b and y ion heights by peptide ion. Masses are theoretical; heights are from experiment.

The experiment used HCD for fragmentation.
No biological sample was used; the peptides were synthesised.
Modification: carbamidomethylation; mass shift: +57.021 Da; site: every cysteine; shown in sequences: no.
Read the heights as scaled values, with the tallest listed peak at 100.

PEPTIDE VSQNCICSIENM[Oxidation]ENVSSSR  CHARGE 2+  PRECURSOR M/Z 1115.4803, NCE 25
349.183 17 y(3)
429.209 13 b(4)
436.215 83 y(4)
535.283 19 y(5)
649.326 14 y(6)
702.324 15 b(6)
778.369 14 y(7)
958.401 12 y(16)++
1022.430 19 y(17)++
1039.447 41 y(9)
1168.490 99 y(10)
1281.574 12 y(11)
1368.606 56 y(12)
1528.637 100 y(13)
1794.745 13 b(15)

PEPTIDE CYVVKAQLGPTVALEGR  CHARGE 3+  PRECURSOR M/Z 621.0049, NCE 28
175.119 23 y(1)
232.140 22 y(2)
324.101 56 b(2)
361.183 28 y(3)
361.189 28 b(6)++
421.740 64 y(8)++
423.170 37 b(3)
450.251 6 y(9)++
474.267 48 y(4)
522.238 19 b(4)
545.304 100 y(5)
609.321 31 b(11)++
644.373 54 y(6)
650.333 7 b(5)
670.388 27 y(13)++
719.922 46 y(14)++
721.370 7 b(6)
745.420 36 y(7)
769.457 82 y(15)++
842.473 74 y(8)
849.429 18 b(7)
850.988 15 y(16)++
899.495 74 y(9)
962.513 16 b(8)
1012.579 18 y(10)
1019.534 23 b(9)
1211.674 17 y(12)

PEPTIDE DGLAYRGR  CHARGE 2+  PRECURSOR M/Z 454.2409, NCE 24
175.119 4 y(1)
232.140 1 y(2)
286.140 3 b(3)
311.675 1 y(5)++
368.217 1 y(6)++
396.727 100 y(7)++
551.305 1 y(4)
622.342 1 y(5)
676.341 1 b(6)
733.363 2 b(7)

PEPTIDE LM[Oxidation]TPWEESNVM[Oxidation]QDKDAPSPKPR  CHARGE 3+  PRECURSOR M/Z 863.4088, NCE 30
175.119 4 y(1)
261.127 62 b(2)
272.172 12 y(2)
362.174 41 b(3)
497.319 8 y(4)
498.285 5 y(9)++
584.352 3 y(5)
681.404 23 y(6)
693.346 8 y(12)++
742.880 5 y(13)++
752.441 33 y(7)
799.901 5 y(14)++
843.417 21 y(15)++
867.468 11 y(8)
907.939 18 y(16)++
972.460 29 y(17)++
995.563 8 y(9)
1065.500 22 y(18)++
1110.590 5 y(10)
1114.026 100 y(19)++
1164.550 48 y(20)++
1238.649 8 y(11)
1385.684 5 y(12)

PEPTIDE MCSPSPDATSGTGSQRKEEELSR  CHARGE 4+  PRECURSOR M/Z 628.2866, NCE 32
175.119 8 y(1)
292.078 37 b(2)
375.235 3 y(3)
379.110 17 b(3)
440.229 2 y(11)+++
492.918 4 y(13)+++
521.929 15 y(14)+++
555.611 9 y(15)+++
563.195 12 b(5)
579.290 7 y(16)+++
631.328 3 y(10)++
633.320 4 y(5)
649.984 51 y(18)+++
659.839 28 y(11)++
678.994 11 y(19)+++
710.363 24 y(12)++
711.345 22 y(20)+++
738.874 71 y(13)++
740.356 29 y(21)+++
775.275 12 b(7)
782.390 100 y(14)++
832.914 46 y(15)++
868.432 40 y(16)++
890.458 3 y(7)
925.946 22 y(17)++
974.472 78 y(18)++
1017.988 26 y(19)++
1066.514 8 y(20)++

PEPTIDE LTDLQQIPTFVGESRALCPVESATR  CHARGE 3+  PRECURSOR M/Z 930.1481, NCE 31
175.119 4 y(1)
215.139 2 b(2)
276.167 1 y(2)
330.166 10 b(3)
434.236 5 y(4)
443.250 15 b(4)
552.279 1 y(10)++
563.278 1 y(5)
571.309 4 b(5)
630.330 1 y(11)++
673.846 6 y(12)++
699.367 2 b(6)
738.367 1 y(13)++
759.400 4 y(7)
766.878 12 y(14)++
812.451 3 b(7)
816.412 5 y(15)++
889.946 3 y(16)++
919.430 3 y(8)
940.470 5 y(17)++
988.997 100 y(18)++
1032.514 1 y(9)
1045.539 5 y(19)++
1103.551 1 y(10)
1173.597 9 y(21)++

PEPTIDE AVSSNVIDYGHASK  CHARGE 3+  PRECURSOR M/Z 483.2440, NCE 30
147.113 38 y(1)
171.113 68 b(2)
234.145 14 y(2)
258.145 11 b(3)
305.182 9 y(3)
331.666 5 y(6)++
389.180 12 y(7)++
442.241 9 y(4)
445.722 13 y(8)++
459.220 7 b(5)
495.256 7 y(9)++
499.262 26 y(5)
552.278 11 y(10)++
558.288 8 b(6)
595.794 9 y(11)++
639.310 44 y(12)++
662.326 35 y(6)
777.353 90 y(7)
890.437 100 y(8)
989.505 17 y(9)
1103.548 6 y(10)

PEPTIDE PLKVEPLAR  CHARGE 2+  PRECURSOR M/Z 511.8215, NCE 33
175.119 34 y(1)
211.144 20 b(2)
339.239 9 b(3)
406.753 35 y(7)++
438.307 13 b(4)
456.293 57 y(4)
463.295 11 y(8)++
567.350 6 b(5)
585.336 45 y(5)
684.404 100 y(6)
812.499 88 y(7)
925.583 20 y(8)

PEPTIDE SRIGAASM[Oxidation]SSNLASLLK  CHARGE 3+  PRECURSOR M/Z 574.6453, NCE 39
147.113 55 y(1)
187.144 3 y(3)++
244.140 16 b(2)
260.197 47 y(2)
278.664 3 b(6)++
322.180 3 b(7)++
357.224 2 b(3)
373.281 18 y(3)
395.697 5 b(8)++
414.246 12 b(4)
439.213 2 b(9)++
460.313 41 y(4)
485.283 56 b(5)
531.350 49 y(5)
556.320 100 b(6)
596.293 3 b(12)++
619.326 2 y(12)++
643.352 65 b(7)
758.477 23 y(7)
790.388 16 b(8)
845.509 16 y(8)
877.420 4 b(9)
932.541 18 y(9)
964.452 2 b(10)
1078.495 4 b(11)

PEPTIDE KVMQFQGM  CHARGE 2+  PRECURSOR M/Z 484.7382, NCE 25
150.058 52 y(1)
207.080 100 y(2)
228.171 12 b(2)
244.138 1 b(4)++
317.673 3 b(5)++
335.138 19 y(3)
359.211 34 b(3)
381.702 10 b(6)++
410.213 21 b(7)++
482.207 26 y(4)
487.270 37 b(4)
610.265 14 y(5)
634.338 34 b(5)
741.306 9 y(6)
762.397 77 b(6)
819.418 36 b(7)

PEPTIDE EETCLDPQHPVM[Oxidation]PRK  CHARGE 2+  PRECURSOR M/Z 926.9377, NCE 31
259.092 7 b(2)
360.140 5 b(3)
400.267 21 y(3)
440.745 6 y(7)++
520.171 8 b(4)
547.302 9 y(4)
553.300 47 y(9)++
610.814 5 y(10)++
633.255 9 b(5)
743.423 79 y(6)
747.371 10 y(12)++
748.282 31 b(6)
797.895 15 y(13)++
853.885 9 b(14)++
880.482 23 y(7)
973.393 6 b(8)
1105.594 100 y(9)
1110.452 27 b(9)
1220.620 13 y(10)
1306.573 7 b(11)
1333.704 5 y(11)

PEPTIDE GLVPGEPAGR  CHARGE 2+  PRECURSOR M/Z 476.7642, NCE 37
171.113 24 b(2)
175.119 8 y(1)
232.140 2 y(2)
270.181 3 b(3)
303.178 3 y(3)
342.177 30 y(7)++
391.711 1 y(8)++
400.230 67 y(4)
529.273 8 y(5)
586.294 47 y(6)
683.347 100 y(7)
782.416 2 y(8)

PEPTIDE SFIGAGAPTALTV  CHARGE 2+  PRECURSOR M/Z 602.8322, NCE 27
118.086 15 y(1)
219.134 100 y(2)
235.108 67 b(2)
332.218 3 y(3)
348.192 17 b(3)
405.213 8 b(4)
476.250 10 b(5)
533.272 4 b(6)
601.356 33 y(6)
604.309 23 b(7)
672.393 5 y(7)
729.414 4 y(8)
802.409 5 b(9)
857.473 12 y(10)
873.446 29 b(10)
986.531 19 b(11)
1087.578 3 b(12)

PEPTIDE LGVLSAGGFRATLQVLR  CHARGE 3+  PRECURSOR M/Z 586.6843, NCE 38
171.113 14 b(2)
175.119 28 y(1)
270.181 19 b(3)
288.203 3 y(2)
387.271 2 y(3)
470.297 1 b(5)
515.330 4 y(4)
580.849 2 y(10)++
609.359 18 y(11)++
628.414 3 y(5)
644.878 25 y(12)++
688.394 100 y(13)++
735.925 6 b(15)++
744.936 75 y(14)++
794.470 12 y(15)++
800.499 10 y(7)
822.981 53 y(16)++
1130.632 1 b(12)
1470.843 1 b(15)